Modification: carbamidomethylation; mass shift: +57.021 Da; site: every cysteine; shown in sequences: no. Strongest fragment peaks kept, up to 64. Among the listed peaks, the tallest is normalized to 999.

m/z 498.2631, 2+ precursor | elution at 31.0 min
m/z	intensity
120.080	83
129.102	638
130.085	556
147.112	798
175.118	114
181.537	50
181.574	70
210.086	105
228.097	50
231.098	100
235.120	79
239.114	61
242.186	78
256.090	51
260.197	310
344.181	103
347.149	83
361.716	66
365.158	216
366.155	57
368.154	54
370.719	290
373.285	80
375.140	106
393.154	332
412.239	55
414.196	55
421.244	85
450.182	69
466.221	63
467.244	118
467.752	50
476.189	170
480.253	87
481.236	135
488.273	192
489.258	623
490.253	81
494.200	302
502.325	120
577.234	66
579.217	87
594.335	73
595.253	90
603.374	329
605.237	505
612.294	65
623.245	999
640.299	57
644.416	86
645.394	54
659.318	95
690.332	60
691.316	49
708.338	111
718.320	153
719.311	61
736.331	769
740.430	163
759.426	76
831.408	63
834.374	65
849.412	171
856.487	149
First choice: GN(-17.03)THTEILK
Match confidence: medium
Precursor neutral mass: 994.512 Da
Fragment assignments:
623.245 → b6
147.112 → y1
736.331 → b7
129.102 → y1-H2O
489.258 → parent-H2O++
130.085 → y1-NH3
605.237 → b6-H2O
393.154 → b4
603.374 → y5
260.197 → y2
494.200 → b5
370.719 → y6++
365.158 → a4
849.412 → b8
476.189 → b5-H2O
740.430 → y6
718.320 → b7-H2O
502.325 → y4
708.338 → a7
375.140 → b4-H2O
344.181 → int(TEI)
231.098 → int(TE)
595.253 → a6
421.244 → y7++
373.285 → y3
242.186 → y2-H2O
361.716 → y6-H2O++
831.408 → b8-H2O
239.114 → int(TH)
719.311 → b7-NH3
412.239 → y7-H2O++
256.090 → b3
228.097 → a3

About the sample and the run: In terms of species, the sample is from Homo sapiens. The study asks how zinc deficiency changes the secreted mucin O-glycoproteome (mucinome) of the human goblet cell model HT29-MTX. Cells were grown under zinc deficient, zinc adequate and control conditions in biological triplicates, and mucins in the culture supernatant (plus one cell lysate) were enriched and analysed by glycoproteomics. Proteins were cut into peptides with trypsin. The fragmentation method was HCD, and the measurements were made on Orbitrap Eclipse.